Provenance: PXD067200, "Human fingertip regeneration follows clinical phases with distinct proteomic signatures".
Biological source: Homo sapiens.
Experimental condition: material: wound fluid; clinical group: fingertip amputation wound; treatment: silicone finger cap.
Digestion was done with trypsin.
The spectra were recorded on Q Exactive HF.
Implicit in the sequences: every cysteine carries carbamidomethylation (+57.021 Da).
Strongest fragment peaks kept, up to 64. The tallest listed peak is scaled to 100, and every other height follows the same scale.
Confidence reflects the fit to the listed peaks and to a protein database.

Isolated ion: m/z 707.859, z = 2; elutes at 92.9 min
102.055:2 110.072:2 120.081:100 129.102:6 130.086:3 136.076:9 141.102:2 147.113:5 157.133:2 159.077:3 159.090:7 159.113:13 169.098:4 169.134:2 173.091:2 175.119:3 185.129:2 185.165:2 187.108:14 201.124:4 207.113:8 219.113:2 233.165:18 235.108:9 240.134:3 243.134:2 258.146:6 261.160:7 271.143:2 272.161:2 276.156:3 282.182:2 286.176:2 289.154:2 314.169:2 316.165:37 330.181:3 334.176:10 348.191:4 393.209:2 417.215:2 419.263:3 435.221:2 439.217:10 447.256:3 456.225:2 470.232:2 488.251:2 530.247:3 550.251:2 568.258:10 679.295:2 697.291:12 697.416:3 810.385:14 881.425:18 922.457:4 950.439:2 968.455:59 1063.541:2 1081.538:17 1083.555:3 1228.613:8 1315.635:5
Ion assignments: 102.055 is imm. E, 120.081 is imm. F, 129.102 is y1-18, 130.086 is y1-17, 136.076 is imm. Y, 147.113 is y1, 157.133 is internal AL-28, 159.077 is internal SA, 159.113 is a2, 169.098 is b2-18, 185.129 is internal AL, 187.108 is b2, 201.124 is internal LS, 207.113 is internal SF-28, 233.165 is internal FL-28, 235.108 is internal SF, 243.134 is internal LE, 258.146 is y2-18, 261.160 is internal FL, 272.161 is internal LSA, 276.156 is y2, 314.169 is internal ALE, 316.165 is b3-18, 330.181 is internal SFL-18, 334.176 is b3, 348.191 is internal SFL, 419.263 is a4, 435.221 is internal SFLS, 439.217 is y3, 447.256 is b4, 550.251 is y4-18, 568.258 is y4, 679.295 is y5-18, 810.385 is y6, 881.425 is y7, 950.439 is y8-18, 968.455 is y8, 1063.541 is y9-18, 1081.538 is y9, 1228.613 is y10, 1315.635 is y11
Candidates:
1) VSFLSALEEYT(fo)K | 90%
Matched intensity: 87% | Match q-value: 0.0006 | Taxon: Homo sapiens | Observed mass: 1413.703 Da